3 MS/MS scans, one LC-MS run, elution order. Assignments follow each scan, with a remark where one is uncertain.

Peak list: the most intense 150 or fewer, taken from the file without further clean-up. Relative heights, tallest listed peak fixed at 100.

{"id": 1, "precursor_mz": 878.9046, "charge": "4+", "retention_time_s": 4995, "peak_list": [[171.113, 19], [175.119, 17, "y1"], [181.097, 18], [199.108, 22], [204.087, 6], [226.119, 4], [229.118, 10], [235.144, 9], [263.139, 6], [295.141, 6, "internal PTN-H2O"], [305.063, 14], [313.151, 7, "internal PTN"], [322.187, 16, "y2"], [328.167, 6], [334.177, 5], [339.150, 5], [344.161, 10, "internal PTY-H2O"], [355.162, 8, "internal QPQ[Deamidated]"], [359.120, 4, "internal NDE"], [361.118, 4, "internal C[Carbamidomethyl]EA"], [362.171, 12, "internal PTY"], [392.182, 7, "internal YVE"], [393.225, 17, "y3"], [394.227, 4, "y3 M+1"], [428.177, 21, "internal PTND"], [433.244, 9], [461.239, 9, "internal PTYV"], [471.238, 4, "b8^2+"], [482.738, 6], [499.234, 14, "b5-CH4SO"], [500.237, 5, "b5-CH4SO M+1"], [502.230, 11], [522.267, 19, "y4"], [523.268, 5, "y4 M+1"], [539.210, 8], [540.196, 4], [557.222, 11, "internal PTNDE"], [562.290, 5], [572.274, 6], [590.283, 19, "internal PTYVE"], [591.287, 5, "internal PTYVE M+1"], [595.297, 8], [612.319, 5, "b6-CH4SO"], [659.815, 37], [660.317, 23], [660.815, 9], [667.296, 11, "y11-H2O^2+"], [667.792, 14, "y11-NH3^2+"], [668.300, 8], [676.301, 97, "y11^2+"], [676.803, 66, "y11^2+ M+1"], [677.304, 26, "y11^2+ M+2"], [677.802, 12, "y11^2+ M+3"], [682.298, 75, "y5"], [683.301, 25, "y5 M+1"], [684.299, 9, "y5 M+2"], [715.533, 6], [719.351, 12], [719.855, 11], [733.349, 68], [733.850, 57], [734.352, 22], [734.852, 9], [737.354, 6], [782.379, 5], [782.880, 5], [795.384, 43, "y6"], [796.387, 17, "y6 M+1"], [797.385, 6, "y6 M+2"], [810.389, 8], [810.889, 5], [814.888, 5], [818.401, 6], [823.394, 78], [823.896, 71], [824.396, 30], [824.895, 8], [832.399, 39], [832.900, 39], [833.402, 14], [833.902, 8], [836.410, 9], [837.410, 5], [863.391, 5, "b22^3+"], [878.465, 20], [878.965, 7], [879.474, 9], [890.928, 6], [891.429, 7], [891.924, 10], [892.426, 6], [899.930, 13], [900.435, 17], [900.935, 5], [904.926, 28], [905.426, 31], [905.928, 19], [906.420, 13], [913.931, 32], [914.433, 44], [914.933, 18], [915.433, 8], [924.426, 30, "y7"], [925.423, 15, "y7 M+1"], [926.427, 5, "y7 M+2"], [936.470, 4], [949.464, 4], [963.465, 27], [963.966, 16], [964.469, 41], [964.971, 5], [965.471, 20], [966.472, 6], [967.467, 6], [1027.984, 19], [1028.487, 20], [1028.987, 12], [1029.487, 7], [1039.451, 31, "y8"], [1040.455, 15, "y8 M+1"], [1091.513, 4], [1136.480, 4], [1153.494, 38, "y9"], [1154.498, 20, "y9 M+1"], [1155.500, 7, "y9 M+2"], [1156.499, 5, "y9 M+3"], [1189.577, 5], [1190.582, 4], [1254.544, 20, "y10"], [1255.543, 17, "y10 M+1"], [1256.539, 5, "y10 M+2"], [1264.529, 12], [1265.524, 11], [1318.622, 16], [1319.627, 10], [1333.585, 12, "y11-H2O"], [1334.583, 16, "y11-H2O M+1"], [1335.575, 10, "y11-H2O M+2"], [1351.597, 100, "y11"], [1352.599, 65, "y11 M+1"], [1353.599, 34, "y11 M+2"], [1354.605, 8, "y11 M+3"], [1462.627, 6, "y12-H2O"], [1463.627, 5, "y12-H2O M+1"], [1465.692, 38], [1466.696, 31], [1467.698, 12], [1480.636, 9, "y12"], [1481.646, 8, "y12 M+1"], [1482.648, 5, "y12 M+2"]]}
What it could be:
  LC[Carbamidomethyl]M[Oxidation]AALKHQPQ[Deamidated]EFPTYVEPTNDEIC[Carbamidomethyl]EAFR with an M+1 precursor [low]
  LC[Carbamidomethyl]M[Oxidation]AALKHQ[Deamidated]PQEFPTYVEPTNDEIC[Carbamidomethyl]EAFR with an M+1 precursor [very low]
  LC[Carbamidomethyl]M[Oxidation]AALKHQPQEFPTYVEPTNDEIC[Carbamidomethyl]EAFR with an M+2 precursor [very low]
Either deamidation, or the instrument picked a heavier isotope.

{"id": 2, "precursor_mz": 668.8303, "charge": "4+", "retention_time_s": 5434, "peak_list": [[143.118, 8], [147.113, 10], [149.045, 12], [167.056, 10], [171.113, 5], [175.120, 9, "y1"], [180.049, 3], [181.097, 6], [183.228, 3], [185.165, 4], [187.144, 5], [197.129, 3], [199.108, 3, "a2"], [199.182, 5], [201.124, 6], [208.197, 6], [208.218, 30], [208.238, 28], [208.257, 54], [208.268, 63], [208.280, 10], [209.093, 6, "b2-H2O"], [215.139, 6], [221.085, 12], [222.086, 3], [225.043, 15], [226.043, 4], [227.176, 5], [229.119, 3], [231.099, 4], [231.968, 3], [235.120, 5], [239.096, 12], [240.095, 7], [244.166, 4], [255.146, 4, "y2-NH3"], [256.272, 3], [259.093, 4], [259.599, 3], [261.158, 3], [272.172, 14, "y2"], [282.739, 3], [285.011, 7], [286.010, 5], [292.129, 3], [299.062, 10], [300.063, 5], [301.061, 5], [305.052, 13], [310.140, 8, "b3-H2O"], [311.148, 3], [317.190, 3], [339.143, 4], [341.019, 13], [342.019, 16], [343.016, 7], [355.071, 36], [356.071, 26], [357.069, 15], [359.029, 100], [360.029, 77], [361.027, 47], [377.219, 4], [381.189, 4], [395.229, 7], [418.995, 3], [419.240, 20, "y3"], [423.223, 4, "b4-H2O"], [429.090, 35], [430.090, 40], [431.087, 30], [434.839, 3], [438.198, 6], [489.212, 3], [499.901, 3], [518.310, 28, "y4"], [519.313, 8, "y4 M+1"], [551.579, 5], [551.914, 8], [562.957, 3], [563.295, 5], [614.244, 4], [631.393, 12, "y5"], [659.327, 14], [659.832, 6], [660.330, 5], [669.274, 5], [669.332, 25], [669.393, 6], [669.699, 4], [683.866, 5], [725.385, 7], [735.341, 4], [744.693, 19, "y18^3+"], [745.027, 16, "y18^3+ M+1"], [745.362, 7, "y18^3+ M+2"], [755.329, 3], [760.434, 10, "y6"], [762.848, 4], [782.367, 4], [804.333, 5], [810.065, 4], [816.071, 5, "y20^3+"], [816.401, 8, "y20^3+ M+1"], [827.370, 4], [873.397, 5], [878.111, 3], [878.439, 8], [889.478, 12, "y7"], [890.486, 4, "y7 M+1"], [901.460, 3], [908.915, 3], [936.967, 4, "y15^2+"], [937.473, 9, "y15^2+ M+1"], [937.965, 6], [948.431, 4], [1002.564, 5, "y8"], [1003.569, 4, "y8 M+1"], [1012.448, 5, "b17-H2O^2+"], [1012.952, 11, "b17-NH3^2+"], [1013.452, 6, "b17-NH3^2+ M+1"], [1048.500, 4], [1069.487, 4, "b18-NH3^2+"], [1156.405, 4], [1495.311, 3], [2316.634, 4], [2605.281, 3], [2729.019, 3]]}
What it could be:
  EPTLTEEPMKEPHEIEEIVFPR and a sodium ion in place of a proton (+21.982 Da), position not fixed by the fragments [high]

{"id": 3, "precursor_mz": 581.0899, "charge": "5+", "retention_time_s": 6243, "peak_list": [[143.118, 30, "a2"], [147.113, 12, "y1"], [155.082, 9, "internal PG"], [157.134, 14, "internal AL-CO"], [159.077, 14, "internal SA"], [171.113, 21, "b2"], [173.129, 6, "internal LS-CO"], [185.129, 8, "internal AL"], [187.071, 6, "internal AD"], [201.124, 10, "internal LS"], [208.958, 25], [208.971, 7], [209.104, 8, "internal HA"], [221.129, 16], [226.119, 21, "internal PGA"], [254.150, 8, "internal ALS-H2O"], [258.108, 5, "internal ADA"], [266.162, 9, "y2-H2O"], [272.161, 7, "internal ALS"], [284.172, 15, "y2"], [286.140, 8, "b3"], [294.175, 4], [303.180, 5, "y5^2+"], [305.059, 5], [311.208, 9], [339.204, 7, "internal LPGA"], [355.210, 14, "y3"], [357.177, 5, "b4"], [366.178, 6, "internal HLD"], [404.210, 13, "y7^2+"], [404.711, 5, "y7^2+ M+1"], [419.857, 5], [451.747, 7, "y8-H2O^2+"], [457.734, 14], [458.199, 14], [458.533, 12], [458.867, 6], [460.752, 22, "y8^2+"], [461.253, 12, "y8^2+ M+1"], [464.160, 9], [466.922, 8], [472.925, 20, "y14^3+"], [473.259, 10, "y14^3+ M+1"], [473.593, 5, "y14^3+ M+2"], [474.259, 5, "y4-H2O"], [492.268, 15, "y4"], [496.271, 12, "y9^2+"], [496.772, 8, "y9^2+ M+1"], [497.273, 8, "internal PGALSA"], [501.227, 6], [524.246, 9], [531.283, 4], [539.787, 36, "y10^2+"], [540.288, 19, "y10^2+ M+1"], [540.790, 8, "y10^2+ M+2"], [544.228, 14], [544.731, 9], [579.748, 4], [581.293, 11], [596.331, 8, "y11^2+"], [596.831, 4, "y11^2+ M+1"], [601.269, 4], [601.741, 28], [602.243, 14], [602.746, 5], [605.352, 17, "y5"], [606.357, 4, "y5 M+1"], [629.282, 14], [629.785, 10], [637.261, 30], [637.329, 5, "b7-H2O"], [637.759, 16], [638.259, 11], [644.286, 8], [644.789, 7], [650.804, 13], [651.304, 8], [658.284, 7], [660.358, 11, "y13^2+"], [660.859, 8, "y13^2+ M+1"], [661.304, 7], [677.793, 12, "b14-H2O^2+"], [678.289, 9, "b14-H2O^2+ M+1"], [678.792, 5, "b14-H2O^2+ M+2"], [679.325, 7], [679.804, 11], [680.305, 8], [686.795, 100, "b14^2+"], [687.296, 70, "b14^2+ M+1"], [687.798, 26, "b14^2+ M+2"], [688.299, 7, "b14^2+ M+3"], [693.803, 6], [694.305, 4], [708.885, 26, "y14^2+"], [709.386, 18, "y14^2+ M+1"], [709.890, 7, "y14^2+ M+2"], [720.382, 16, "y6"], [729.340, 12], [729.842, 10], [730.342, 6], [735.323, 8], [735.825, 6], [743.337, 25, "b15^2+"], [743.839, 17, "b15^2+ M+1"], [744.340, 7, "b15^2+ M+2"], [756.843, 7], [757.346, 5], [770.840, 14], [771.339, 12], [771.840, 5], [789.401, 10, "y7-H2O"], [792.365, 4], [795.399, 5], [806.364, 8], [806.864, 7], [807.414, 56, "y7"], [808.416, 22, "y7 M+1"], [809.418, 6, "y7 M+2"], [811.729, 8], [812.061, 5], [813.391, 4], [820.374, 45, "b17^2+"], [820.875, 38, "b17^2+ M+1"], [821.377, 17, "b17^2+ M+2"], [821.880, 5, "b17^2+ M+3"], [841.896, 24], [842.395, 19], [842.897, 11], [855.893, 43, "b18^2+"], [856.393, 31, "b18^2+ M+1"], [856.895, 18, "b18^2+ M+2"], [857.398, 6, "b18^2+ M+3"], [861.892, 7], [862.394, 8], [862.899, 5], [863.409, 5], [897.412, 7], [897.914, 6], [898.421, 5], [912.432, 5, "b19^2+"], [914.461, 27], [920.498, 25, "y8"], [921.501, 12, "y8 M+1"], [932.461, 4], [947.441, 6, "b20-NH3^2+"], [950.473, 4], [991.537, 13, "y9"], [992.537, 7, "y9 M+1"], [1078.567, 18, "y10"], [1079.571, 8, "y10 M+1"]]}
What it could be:
  VADALANAAGHLDDLPGALSALSDLHAHK + a calcium ion in place of two protons (+37.947 Da) (site open) [high]

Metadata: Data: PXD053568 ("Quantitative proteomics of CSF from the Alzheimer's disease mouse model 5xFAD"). Organism: Mus musculus. The sample: material: cerebrospinal fluid. For digestion, trypsin was used. Which instrument and fragmentation? Q Exactive HF and HCD.